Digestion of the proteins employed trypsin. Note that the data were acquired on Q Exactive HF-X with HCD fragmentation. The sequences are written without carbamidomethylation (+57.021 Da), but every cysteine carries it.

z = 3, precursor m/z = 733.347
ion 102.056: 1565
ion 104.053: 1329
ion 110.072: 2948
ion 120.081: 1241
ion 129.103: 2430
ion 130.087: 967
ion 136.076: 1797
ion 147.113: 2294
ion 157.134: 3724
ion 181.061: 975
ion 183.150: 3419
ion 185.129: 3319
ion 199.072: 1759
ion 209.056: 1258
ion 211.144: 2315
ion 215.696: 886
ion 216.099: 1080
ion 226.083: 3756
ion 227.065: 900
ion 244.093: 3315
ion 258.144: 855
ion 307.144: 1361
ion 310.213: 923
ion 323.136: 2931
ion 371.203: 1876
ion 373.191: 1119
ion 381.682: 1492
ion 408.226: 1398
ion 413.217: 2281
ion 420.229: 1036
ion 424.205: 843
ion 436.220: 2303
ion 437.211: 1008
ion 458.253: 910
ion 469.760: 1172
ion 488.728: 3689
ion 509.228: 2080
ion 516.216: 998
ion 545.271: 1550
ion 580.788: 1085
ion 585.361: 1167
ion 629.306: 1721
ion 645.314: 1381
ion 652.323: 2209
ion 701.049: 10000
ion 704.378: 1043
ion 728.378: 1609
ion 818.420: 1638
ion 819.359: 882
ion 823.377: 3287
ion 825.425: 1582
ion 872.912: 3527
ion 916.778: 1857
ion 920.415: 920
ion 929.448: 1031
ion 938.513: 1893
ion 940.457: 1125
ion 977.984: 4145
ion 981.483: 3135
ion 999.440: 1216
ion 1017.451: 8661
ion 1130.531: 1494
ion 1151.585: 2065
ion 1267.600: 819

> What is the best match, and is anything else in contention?
ENPLVNYTHLPTAMMDHSK
How sure: 0.90
Other contenders: none found

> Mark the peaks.
102.056 a1+, 104.053 imm M, 110.072 imm H, 129.103 y1-H2O+, 130.087 y1-NH3+, 136.076 imm Y, 147.113 y1+, 183.150 internal-PL-CO, 211.144 internal-PL, 216.099 a2+, 226.083 b2-H2O+, 227.065 b2-NH3+, 244.093 b2+, 310.213 internal-PLV, 323.136 b3-H2O+, 371.203 y3+, 436.220 b4-H2O+, 509.228 y9++, 652.323 y17+++, 819.359 y7+, 823.377 y14++, 872.912 y15++, 929.448 y16++, 977.984 y17++, 999.440 y9-H2O+, 1017.451 y9+, 1130.531 y10+, 1267.600 y11+
Likely interfering peptide: ALMGLYNGQVLCK/2 at m/z 733.88, with 185.129 b2+, 307.144 y2+, 373.191 b4+, 420.229 y3+, 704.378 y6+, 818.420 y7+, 981.483 y8+, 1151.585 y10+